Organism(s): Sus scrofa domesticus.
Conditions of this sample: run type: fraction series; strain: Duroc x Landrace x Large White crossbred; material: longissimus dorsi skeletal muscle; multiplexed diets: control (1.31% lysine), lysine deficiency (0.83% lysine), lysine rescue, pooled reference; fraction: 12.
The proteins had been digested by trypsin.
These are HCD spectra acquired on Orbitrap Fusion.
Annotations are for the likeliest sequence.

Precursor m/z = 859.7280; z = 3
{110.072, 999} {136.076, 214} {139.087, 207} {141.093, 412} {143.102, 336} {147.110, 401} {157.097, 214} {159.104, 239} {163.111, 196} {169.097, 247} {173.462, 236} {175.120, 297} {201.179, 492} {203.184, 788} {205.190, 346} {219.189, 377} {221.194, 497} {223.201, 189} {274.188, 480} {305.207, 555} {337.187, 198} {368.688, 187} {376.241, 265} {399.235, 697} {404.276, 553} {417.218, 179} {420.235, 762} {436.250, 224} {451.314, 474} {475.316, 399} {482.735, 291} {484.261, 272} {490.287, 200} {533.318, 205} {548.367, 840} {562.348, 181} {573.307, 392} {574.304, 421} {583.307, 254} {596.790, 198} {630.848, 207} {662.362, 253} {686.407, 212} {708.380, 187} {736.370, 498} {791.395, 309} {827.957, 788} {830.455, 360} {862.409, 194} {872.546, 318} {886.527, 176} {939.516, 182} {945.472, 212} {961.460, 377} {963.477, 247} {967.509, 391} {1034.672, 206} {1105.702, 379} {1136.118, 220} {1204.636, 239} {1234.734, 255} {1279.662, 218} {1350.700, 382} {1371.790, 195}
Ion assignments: Imm-H = 110.072 | b3 = 736.370 | y2 = 274.188 | b2 = 573.307 | y9 = 961.460 | y1 = 175.120 | b5++ = 482.735 | b1 = 436.250 | Imm-Y = 136.076 | b7++ = 596.790 | a3 = 708.380 | b3++ = 368.688 | b4++ = 417.218
Putative peptide: [+304.2054]-MHYPMVEYC[+57.0215]TPTTSGEDVR
Estimated probability: 99%
Mods: an iTRAQ 8-plex tag on the N-terminus and carbamidomethylation on C9; Chemical formula: C103[13C]7H169N28[15N]O36S3; Calculated mass: 2576.1652 Da; Error: -1.2 ppm; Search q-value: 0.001; Neutral mass: 2576.162 Da; Residues the ladder does not order: V6-E7, Y8-T10, P11-D17